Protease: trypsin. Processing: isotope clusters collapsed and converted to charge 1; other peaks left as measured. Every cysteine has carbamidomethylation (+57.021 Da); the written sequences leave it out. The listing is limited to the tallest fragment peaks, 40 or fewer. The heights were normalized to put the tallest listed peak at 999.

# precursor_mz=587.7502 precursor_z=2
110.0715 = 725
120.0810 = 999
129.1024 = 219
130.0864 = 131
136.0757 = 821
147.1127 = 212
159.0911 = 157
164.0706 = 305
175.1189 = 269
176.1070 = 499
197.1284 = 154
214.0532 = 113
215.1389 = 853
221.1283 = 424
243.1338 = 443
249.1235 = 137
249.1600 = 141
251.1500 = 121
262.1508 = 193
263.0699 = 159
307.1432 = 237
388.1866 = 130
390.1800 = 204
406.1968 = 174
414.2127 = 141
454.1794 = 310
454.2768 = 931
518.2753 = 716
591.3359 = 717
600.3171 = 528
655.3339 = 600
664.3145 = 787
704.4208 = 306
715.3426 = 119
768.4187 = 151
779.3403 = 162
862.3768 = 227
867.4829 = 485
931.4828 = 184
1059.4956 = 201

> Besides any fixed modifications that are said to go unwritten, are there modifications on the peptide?
Yes, the following: oxidation on M3 and oxidation on M7.

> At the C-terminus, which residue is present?
Lysine, symbol K.

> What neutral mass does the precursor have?
The value is 1173.486 Da, the product of (m/z − 1.00728) and 2.

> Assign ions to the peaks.
120.0810 -> immonium F; 664.3145 -> y5; 600.3171 -> y5-CH4SO; 221.1283 -> a2; 454.1794 -> y3; 307.1432 -> y2; 862.3768 -> y7-CH4SO; 129.1024 -> y1-H2O; 147.1127 -> y1; 390.1800 -> y3-CH4SO; 779.3403 -> y6; 249.1235 -> b2; 130.0864 -> y1-NH3; 715.3426 -> y6-CH4SO

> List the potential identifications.
1) FTM[+15.9949]DPIM[+15.9949]CK (confidence 0.99)